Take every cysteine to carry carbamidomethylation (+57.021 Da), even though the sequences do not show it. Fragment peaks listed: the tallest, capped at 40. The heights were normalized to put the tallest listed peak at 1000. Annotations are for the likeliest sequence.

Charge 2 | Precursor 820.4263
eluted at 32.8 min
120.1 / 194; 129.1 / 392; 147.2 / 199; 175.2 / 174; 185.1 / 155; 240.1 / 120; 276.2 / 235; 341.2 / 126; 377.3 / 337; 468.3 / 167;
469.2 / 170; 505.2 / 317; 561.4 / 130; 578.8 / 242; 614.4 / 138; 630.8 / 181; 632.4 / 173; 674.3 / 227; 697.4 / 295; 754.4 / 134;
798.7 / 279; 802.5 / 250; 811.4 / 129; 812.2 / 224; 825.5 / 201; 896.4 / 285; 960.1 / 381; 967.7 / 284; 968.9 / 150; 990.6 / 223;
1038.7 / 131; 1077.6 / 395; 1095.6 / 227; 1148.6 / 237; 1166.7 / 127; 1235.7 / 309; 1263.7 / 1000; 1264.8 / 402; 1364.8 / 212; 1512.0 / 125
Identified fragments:
y1: 147.2
y4: 468.3
y7: 754.4
y8: 825.5
y9: 896.4
y10: 967.7
y11: 1038.7
y12: 1095.6
y13: 1166.7
y14: 1263.7
y14(2+): 632.4
y15: 1364.8
y16: 1512.0
b2: 276.2
b3: 377.3
y1-H2O: 129.1
y12-H2O: 1077.6
y13-H2O: 1148.6
precursor-H2O(2+): 811.4
Imm-F: 120.1
y10+i: 968.9
y14+i: 1264.8
Rank 1: KFTPAGAAAASAQSSFK
Probability correct: 0.99
Chemical formula: C73H114N20O23 | Intensity explained: 59% | Bond coverage: 12 of 16 | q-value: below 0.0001 | Order not fixed by the main ion series: S11-Q13, S14-F16

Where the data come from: The biological source of the sample is Toxoplasma gondii. Proteins were proteolysed with trypsin. The instrument in this experiment was Orbitrap Eclipse. Fragment masses are of low resolution, good to about 0.5 m/z.